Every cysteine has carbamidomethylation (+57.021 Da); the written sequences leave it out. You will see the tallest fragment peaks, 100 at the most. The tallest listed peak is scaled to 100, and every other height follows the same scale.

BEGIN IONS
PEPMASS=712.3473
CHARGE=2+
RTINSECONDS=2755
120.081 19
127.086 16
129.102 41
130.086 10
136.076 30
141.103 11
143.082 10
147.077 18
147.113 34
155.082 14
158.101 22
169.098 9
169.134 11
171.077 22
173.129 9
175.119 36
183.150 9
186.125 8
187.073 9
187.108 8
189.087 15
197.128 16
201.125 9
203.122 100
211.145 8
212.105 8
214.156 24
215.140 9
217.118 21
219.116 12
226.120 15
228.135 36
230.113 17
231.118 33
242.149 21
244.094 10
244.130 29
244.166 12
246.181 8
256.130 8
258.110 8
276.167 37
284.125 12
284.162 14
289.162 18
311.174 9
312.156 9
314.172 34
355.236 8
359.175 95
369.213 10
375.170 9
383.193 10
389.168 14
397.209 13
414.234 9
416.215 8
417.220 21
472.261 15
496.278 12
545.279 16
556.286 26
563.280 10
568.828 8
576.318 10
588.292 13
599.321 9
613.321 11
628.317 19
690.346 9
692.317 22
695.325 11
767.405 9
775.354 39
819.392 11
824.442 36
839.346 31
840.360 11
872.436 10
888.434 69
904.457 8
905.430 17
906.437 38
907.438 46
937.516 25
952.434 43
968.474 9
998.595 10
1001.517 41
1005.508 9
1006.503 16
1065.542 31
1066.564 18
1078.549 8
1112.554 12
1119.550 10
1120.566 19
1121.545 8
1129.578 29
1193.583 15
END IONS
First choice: MVQILM(+15.99)M(+15.99)QQNR - 99%
PTMs: oxidation on M6 and oxidation on M7
Formula: C57H102N18O18S3
Theoretical neutral mass: 1422.6782 Da
Precursor error: +1.3 ppm
Share of listed intensity explained: 34%
Source protein: Bax inhibitor family protein (SEUCBS140593_002326, A0ABP0B5L2)
Stretches of unproven order: M1-V2
Peak identities: y(1)+ = 175.119; a(2)+ = 203.122; b(2)+ = 231.118; y(2)+ = 289.162; int(QIL) = 355.236; b(3)+ = 359.175; y(3)+ = 417.220; b(4)+ = 472.261; y(4)+ = 545.279; y(5)-CH4SO+ = 628.317; y(5)+ = 692.317; y(6)-CH4SO+ = 775.354; y(6)+ = 839.346; y(7)-CH4SO+ = 888.434; y(7)+ = 952.434; y(8)-CH4SO+ = 1001.517; y(9)-CH4SO+ = 1129.578; y(9)+ = 1193.583

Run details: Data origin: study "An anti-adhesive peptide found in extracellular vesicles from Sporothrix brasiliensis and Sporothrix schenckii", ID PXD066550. The sample was sourced from Sporothrix sp. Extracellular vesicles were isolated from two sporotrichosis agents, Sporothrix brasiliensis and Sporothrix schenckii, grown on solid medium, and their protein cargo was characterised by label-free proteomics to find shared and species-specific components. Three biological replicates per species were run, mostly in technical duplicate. Digestion was done with trypsin. MS/MS on Orbitrap Exploris 480, fragmentation by HCD.